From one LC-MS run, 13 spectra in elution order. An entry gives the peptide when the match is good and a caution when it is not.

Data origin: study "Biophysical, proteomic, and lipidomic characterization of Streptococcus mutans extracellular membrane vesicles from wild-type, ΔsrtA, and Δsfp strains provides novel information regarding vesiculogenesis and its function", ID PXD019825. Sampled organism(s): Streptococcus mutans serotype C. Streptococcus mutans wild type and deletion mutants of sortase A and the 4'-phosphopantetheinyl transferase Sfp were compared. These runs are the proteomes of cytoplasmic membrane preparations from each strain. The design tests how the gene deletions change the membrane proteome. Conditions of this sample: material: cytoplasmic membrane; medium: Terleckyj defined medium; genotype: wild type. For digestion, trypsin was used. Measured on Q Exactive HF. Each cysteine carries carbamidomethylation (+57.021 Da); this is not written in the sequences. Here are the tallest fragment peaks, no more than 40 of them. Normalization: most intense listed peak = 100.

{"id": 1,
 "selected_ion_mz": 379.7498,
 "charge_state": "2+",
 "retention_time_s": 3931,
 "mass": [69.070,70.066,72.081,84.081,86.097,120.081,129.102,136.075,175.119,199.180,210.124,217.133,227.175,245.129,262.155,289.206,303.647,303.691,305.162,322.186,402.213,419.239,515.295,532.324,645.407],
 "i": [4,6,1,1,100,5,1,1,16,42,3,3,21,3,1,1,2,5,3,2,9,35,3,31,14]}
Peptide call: no reliable match

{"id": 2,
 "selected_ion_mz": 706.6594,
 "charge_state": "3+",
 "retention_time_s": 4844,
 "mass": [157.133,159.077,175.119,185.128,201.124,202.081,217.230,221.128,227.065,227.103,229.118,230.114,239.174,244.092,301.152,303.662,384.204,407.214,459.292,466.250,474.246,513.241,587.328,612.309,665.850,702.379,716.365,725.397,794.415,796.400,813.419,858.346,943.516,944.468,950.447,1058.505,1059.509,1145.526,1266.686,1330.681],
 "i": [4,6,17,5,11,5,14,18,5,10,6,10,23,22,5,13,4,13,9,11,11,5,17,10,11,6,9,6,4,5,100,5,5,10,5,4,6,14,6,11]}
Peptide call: unknown

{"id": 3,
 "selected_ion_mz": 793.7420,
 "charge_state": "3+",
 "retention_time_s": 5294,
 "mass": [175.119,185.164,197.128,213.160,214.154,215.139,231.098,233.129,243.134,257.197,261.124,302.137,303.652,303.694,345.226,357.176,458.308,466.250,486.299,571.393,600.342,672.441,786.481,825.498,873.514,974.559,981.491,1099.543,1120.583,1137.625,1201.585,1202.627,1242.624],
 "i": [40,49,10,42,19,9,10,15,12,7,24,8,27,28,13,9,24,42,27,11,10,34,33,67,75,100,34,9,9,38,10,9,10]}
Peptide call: no peptide assigned

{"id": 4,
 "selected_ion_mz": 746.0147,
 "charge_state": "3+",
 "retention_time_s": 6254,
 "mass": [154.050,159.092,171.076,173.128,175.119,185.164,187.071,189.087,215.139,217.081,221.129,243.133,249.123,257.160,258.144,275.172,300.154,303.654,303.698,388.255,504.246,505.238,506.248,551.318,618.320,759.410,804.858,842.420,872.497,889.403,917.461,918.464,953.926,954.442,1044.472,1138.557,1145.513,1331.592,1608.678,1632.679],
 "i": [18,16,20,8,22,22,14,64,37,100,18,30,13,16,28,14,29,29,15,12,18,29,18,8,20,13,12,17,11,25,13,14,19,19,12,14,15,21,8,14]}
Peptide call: unidentified

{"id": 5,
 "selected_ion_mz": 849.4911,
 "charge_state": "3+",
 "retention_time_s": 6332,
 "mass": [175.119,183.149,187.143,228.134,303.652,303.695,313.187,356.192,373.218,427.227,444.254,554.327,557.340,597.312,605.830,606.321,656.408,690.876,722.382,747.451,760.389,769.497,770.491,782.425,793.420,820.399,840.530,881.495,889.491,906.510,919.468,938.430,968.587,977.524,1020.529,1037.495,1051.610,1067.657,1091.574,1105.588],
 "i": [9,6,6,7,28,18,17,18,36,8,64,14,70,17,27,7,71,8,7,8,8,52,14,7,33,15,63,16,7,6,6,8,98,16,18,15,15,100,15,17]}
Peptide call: unidentified

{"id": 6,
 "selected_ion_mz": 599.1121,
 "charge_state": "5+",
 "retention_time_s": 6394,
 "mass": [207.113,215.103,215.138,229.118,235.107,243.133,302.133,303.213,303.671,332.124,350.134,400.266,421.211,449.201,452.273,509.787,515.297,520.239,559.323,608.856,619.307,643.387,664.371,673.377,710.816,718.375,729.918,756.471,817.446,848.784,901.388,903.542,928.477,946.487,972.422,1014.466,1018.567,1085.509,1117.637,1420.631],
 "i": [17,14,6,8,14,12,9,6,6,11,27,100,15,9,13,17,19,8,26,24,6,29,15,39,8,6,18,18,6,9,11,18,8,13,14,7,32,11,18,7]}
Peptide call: no peptide assigned

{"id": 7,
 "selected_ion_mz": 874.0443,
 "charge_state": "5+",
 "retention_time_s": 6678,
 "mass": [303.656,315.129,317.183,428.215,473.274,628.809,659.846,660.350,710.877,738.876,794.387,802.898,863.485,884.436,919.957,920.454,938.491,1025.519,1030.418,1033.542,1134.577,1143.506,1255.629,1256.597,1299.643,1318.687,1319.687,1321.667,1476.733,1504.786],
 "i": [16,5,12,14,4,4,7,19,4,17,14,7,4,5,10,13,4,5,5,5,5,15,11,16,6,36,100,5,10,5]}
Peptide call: unassigned

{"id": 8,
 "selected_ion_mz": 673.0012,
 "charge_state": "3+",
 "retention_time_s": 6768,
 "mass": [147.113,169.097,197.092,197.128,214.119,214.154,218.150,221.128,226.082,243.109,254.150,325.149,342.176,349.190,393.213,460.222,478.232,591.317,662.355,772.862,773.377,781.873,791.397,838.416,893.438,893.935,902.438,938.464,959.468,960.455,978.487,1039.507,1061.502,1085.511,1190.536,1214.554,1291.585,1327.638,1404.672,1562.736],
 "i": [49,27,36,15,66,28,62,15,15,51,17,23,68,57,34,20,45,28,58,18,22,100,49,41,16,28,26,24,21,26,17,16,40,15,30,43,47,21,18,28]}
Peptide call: unassigned

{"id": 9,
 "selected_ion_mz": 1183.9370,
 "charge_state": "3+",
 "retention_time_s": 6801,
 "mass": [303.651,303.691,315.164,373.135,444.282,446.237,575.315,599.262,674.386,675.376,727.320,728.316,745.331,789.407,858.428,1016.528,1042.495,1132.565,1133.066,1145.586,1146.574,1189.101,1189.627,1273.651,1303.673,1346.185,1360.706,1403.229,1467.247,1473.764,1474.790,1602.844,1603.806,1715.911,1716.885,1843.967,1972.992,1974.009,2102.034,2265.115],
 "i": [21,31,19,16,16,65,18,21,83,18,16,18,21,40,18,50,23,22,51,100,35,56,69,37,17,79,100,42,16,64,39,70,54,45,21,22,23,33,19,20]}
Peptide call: unidentified

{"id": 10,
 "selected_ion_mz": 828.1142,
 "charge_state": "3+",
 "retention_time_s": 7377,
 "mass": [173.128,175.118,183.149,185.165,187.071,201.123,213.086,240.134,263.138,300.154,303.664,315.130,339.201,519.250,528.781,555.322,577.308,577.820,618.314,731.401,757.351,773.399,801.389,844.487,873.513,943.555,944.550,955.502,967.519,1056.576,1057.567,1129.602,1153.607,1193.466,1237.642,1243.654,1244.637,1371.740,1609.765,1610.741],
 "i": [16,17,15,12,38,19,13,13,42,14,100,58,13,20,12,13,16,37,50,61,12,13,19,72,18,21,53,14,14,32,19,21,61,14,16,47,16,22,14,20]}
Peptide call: none found

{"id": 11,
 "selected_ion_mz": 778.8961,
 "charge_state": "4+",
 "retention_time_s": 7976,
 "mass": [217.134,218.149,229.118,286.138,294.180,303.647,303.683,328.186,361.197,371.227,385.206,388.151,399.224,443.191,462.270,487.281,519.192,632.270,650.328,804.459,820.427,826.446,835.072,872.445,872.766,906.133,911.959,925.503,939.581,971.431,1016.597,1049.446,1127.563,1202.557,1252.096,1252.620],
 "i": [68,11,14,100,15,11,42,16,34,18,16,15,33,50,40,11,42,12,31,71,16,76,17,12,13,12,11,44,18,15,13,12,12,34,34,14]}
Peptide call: not identified

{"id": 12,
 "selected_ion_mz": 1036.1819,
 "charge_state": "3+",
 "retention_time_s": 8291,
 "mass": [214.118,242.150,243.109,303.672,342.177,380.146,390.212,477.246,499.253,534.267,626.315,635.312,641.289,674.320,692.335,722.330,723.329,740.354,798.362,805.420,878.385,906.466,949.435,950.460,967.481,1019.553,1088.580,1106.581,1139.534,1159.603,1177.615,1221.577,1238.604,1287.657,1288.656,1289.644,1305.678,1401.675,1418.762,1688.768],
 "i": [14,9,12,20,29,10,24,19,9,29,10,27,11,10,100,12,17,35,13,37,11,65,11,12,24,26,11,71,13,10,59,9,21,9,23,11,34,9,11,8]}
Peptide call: NGYVHLHSRVGIAVDSMPNKPWTDEQR
Reliability: low
Ion assignments:
692.335: y11-18^2
967.481: b18^2
1401.675: y11

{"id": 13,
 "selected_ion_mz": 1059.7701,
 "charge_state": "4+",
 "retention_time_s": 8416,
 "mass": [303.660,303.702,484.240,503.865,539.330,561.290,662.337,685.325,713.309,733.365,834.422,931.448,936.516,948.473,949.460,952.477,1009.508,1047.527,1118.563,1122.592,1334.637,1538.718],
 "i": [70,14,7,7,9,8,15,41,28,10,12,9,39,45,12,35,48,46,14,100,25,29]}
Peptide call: unknown